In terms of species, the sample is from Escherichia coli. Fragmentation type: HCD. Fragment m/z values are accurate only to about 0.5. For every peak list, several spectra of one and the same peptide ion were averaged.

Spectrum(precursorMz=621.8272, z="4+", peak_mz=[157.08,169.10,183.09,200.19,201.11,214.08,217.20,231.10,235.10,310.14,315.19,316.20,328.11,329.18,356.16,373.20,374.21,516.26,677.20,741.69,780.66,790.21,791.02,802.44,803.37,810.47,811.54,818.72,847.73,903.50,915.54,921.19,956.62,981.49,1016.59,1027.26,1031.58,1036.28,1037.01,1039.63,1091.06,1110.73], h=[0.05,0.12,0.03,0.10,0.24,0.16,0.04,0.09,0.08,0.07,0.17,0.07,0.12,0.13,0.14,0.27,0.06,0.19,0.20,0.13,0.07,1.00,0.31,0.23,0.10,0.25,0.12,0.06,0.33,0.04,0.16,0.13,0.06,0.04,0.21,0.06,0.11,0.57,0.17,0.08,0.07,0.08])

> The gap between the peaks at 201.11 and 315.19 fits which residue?
The gap amounts to 114.08; the matching residue is asparagine (N) at residue mass 114.04.

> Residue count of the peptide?
The peptide has 22 residues.

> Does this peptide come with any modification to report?
No, nothing to report.

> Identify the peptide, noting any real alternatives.
SINVDDFDPEELATKPVKLPEK
Match confidence: 99%
Competing matches: none

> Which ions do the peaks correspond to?
183.09 is b2-H2O; 201.11 is b2; 315.19 is b3; 356.16 is y3-NH3; 373.20 is y3; 374.21 is y3 isotope; 677.20 is y12++; 741.69 is y13++; 790.21 is y14++; 810.47 is y7; 811.54 is y7 isotope; 847.73 is y15++; 921.19 is y16++; 1027.26 is y18-H2O++; 1036.28 is y18++; 1039.63 is y9; 1110.73 is y10